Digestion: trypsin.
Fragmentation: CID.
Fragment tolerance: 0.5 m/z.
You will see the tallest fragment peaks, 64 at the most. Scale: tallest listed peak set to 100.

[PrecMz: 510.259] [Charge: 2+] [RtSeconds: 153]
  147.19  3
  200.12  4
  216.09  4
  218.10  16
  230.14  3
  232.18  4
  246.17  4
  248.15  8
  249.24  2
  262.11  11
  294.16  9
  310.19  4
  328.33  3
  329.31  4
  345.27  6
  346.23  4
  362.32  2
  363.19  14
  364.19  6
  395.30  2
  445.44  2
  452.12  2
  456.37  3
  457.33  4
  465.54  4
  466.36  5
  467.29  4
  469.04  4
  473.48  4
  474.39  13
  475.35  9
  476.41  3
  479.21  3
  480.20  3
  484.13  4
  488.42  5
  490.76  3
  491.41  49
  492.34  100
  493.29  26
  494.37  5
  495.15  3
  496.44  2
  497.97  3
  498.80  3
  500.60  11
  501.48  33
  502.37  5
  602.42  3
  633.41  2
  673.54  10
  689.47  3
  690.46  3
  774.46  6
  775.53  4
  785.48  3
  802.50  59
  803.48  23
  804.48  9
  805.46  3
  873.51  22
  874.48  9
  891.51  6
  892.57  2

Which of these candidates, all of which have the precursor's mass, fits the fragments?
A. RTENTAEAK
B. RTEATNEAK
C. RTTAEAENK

A, namely RTENTAEAK.

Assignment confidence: near certain
Labelled peaks: 147.19 = y1, 218.10 = y2, 329.31 = y3-18, 501.48 = parent-18^2, 602.42 = b5, 633.41 = y6, 673.54 = b6, 785.48 = b7-17, 802.50 = b7, 803.48 = b7 isotope, 873.51 = b8, 874.48 = b8 isotope